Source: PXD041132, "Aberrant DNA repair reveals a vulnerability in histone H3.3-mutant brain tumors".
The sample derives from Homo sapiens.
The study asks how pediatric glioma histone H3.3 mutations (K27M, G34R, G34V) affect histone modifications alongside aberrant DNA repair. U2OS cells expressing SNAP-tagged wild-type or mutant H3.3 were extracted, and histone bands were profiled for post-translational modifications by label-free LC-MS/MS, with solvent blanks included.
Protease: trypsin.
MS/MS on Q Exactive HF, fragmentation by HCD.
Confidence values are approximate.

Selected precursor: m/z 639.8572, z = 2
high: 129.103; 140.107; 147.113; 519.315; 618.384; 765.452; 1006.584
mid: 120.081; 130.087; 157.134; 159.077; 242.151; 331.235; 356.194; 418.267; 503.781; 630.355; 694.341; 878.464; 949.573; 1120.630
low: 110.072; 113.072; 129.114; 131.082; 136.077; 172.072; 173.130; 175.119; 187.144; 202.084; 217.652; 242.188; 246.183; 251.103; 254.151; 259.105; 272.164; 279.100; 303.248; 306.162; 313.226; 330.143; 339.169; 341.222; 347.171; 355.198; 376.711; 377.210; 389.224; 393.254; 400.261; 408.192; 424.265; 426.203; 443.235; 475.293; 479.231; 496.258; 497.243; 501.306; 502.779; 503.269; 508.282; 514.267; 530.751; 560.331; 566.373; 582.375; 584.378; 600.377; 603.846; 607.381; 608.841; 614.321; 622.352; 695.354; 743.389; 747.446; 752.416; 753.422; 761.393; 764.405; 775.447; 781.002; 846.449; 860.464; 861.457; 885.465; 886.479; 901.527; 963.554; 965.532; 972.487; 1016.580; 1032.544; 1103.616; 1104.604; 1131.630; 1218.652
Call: ASNGK[Propionyl]FVTSK[Propionyl]K 0.90
Formula: C57H95N15O18
Monoisotopic mass: 1277.6980 Da
Matched intensity: 50%
Cleavages seen: 8 of 10
From protein: Fascin (FSCN1, Q16658)
Protein positions: 349-359
Stretches of unproven order: A1-S2, N3-G4
Labelled peaks:
F immonium	120.081
y1-H2O+	129.103
y1-NH3+	130.087
a2+	131.082
y1+	147.113
b2+	159.077
internal NG	172.072
internal SN	202.084
internal GK[Propionyl]	242.151
internal SK[Propionyl]-H2O	254.151
internal SNG	259.105
internal SK[Propionyl]	272.164
y2-H2O+	313.226
b4+	330.143
y2+	331.235
internal NGK[Propionyl]	356.194
y3-H2O+	400.261
y3+	418.267
y7++	475.293
b5-H2O+	496.258
b5-NH3+	497.243
y4-H2O+	501.306
b5+	514.267
y4+	519.315
y5-H2O+	600.377
y5+	618.384
y6-H2O+	747.446
y6+	765.452
b8+	861.457
y7+	949.573
y9-NH3+	1103.616
y9+	1120.630